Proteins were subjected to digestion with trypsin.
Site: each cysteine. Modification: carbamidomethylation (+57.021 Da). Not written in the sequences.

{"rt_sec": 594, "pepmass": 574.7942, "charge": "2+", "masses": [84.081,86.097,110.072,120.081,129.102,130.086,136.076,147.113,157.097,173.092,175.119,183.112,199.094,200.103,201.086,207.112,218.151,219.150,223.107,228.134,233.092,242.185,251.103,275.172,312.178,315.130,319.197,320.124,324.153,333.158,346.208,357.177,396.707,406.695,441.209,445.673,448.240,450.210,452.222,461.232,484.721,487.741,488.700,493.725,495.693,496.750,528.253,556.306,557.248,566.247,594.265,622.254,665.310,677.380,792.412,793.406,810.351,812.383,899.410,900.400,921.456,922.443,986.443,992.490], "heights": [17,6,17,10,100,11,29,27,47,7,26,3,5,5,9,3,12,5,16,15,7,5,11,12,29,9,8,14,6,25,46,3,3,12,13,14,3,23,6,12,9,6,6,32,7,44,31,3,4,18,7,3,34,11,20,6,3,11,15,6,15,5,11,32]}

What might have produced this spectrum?
GVAEDTKETAK
Estimated confidence: firm, 99%

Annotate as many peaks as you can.
84.081	imm. K-NH3
129.102	a2
130.086	y1-NH3
147.113	y1
157.097	b2
173.092	TA internal
201.086	AE internal
218.151	y2
228.134	b3
319.197	y3
357.177	b4
396.707	y7^2+
406.695	b8-H2O^2+
448.240	y4
452.222	y8-H2O^2+
461.232	y8^2+
487.741	y9-H2O^2+
496.750	y9^2+
677.380	y6
792.412	y7
812.383	b8-H2O
921.456	y8
992.490	y9

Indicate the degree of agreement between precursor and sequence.
With a calculated m/z of 574.7933, the error comes to +1.5 ppm.

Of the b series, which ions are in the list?
b2, b3 and b4.

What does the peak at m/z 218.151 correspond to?
The peak at m/z 218.151 belongs to y2, i.e. the last 2 residues (AK), charge 1+.

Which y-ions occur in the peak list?
y1, y2, y3, y4, y6, y7, y8 and y9.